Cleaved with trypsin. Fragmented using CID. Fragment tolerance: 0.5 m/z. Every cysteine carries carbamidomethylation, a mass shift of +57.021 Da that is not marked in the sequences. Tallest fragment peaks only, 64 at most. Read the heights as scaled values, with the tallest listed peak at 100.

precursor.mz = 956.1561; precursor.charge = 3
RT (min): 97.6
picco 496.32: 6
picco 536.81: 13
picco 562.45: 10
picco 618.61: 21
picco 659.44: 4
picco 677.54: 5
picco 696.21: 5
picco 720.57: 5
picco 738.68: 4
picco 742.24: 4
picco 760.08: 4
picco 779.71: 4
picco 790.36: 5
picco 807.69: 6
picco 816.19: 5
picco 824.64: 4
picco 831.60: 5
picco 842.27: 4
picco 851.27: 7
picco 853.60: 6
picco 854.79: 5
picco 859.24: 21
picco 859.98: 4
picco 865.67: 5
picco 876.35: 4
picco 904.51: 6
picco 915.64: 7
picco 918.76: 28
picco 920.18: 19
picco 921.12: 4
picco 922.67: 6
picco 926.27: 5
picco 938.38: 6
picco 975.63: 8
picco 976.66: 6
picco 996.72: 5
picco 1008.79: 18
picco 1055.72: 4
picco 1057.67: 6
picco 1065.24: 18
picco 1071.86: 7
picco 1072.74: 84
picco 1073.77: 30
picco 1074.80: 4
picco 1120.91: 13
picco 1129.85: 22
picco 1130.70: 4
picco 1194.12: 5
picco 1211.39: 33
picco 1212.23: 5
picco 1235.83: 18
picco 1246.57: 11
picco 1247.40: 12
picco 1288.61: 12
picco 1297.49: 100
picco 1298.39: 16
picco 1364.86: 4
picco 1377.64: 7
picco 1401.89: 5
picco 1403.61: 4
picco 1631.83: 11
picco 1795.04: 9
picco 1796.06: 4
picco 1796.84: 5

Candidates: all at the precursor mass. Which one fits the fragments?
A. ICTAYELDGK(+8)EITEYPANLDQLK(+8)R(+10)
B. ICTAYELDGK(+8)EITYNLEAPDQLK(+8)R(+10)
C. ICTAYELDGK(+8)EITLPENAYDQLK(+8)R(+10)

ICTAYELDGK(+8)EITEYPANLDQLK(+8)R(+10), listed as A.

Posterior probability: 99%
Explained peaks: y4 (562.45); y5 +D (677.54); y7 +NL (904.51); y8 +A (975.63); y9 +P (1072.74); y9(2+) (536.81); y10 +Y (1235.83); y10(2+) (618.61); y11 +E (1364.86); y15(2+) (922.67); y17(2+) +DG (1008.79); y18(2+) +L (1065.24); y19(2+) +E (1129.85); y20(2+) +Y (1211.39); y21(2+) +A (1246.57); y22(2+) +T (1297.49); y23(3+) +C (918.76); b7 (851.27); b11 (1288.61); b12 +I (1401.89); b14 +TE (1631.83); b15 +Y (1795.04); y5-H2O (659.44); y9-NH3 (1055.72); y19-H2O(2+) (1120.91); y22-H2O(3+) (859.24); y8 isotope (976.66); y9 isotope (1073.77); b15 isotope (1796.06)